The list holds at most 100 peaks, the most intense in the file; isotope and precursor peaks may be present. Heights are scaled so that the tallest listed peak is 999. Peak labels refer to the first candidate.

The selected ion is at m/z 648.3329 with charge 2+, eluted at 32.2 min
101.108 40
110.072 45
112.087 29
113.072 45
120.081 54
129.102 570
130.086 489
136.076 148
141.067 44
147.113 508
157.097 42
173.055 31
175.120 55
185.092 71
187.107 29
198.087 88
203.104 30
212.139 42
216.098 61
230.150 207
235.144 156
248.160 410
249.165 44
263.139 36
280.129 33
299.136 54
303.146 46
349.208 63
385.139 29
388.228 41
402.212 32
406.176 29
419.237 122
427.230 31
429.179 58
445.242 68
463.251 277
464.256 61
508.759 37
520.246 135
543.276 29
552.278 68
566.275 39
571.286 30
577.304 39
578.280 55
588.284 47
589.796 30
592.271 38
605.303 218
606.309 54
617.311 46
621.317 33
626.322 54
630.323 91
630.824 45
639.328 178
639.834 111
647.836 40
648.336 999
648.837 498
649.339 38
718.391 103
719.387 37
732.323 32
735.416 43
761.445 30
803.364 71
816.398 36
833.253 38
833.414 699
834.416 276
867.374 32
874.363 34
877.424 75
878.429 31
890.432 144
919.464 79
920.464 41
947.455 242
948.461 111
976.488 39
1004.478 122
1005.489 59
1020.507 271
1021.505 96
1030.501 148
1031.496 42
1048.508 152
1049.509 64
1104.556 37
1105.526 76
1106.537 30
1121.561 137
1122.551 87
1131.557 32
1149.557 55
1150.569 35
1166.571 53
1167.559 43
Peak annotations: 147.11 [y1 +K] | 248.16 [y2 +T] | 349.21 [y3 +T] | 463.25 [y5 +GG] | 578.28 [y6 +D] | 877.42 [y9 +GEI] | 263.14 [b2 +VY] | 419.24 [b3 +R] | 605.30 [b5 +GE] | 718.39 [b6 +I] | 833.41 [b7 +D] | 890.43 [b8 +G] | 947.46 [b9 +G] | 1048.51 [b10 +T] | 1149.56 [b11 +T] | 129.10 [y1-H2O] | 130.09 [y1-NH3] | 230.15 [y2-H2O] | 445.24 [y5-H2O] | 508.76 [y10-NH3++] | 589.80 [y11-H2O++] | 402.21 [b3-NH3] | 588.28 [b5-NH3] | 816.40 [b7-NH3] | 1030.50 [b10-H2O] | 1131.56 [b11-H2O] | 566.28 [b11-H2O++] | 235.14 [a2] | 919.46 [a9] | 1020.51 [a10] | 1121.56 [a11] | 639.33 [precursor-H2O++] | 648.34 [precursor++] | 173.06 [internal DG] | 185.09 [internal TT-H2O] | 198.09 [internal GGT-H2O] | 203.10 [internal TT] | 216.10 [internal GGT] | 101.11 [immonium K] | 112.09 [immonium R-NH3] | 136.08 [immonium Y] | 249.17 [y2 iso1] | 464.26 [y5 iso1] | 606.31 [b5 iso1] | 639.83 [precursor-H2O++ iso1] | 648.84 [precursor++ iso1] | 649.34 [precursor++ iso2] | 834.42 [b7 iso1] | 878.43 [y9 iso1] | 920.46 [a9 iso1] | 948.46 [b9 iso1] | 1021.51 [a10 iso1] | 1031.50 [b10-H2O iso1] | 1049.51 [b10 iso1] | 1150.57 [b11 iso1]
Sequence: VYRGEIDGGTTK
Est. probability: 0.99
Close rivals: nothing close
Elemental formula: C55H90N16O20
Mass error: -0.4 ppm
Share of listed intensity explained: 80%
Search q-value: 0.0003
Observed mass: 1294.651 Da
Residues whose order the peaks leave open: V1-Y2, G4-E5

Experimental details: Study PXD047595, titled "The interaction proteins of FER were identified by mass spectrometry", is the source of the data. Organism of origin: Arabidopsis thaliana. Recorded for this sample: genotype: FER-GFP transgenic; treatment: FER-GFP pull-down. The digesting enzyme was trypsin. The instrument was Q Exactive Plus, and the fragmentation method was HCD.